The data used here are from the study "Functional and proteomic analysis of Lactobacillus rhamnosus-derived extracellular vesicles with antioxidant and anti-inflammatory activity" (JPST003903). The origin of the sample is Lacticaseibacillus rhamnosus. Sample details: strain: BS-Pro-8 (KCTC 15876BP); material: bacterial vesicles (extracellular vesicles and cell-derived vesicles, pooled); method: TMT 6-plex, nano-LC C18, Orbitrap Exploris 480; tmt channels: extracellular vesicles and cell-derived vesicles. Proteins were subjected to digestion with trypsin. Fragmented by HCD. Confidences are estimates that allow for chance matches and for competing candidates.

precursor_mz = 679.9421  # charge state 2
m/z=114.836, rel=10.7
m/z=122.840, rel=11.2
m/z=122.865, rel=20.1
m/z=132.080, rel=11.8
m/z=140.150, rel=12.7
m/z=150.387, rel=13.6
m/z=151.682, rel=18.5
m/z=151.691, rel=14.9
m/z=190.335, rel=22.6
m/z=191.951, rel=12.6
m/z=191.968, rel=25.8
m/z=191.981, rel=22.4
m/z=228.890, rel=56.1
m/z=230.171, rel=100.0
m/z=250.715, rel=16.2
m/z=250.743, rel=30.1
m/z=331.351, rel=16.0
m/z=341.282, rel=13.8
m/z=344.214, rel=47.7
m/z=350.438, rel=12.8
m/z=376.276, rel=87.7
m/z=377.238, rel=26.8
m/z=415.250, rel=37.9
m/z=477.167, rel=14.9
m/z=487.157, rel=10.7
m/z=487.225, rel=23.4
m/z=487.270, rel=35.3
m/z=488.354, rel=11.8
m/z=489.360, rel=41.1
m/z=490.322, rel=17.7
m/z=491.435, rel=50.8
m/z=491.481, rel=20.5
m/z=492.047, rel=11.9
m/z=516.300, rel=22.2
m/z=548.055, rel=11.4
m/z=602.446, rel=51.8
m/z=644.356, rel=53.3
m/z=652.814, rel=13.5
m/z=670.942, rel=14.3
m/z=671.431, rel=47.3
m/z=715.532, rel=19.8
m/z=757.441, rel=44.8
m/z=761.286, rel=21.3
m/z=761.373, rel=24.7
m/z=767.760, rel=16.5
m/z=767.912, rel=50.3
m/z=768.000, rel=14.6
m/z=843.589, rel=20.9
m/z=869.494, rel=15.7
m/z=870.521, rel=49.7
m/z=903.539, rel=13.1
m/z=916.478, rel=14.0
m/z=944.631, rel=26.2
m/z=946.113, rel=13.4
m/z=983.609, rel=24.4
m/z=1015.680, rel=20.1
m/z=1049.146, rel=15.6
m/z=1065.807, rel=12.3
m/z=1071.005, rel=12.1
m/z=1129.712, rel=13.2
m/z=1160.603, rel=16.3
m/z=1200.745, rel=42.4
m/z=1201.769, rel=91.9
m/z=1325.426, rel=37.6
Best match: [TMT6plex]-NATQILLK[TMT6plex]
ID confidence: 99%
Runners-up: none close
Modified residues: a TMT 6/10/11-plex tag on the N-terminus and a TMT 6/10/11-plex tag on K8; Elemental formula: C56[13C]8H113N13[15N]2O16; Calculated monoisotopic mass: 1357.8699 Da; Mass error: -0.2 ppm; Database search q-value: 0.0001; Protein: Glutamine--fructose-6-phosphate aminotransferase [isomerizing] (glmS, A0AAP8J3B0); Protein positions: 12-19; Residues whose order the peaks leave open: none
Peaks accounted for:
230.171 whole tag
376.276 y1
644.356 b4
602.446 y3
870.521 b6
344.214 b1
671.431 p-NH3^2
757.441 b5
489.360 y2
415.250 b2
944.631 y6
983.609 b7
516.300 b3
843.589 y5
1015.680 y7
715.532 y4
670.942 p-H2O^2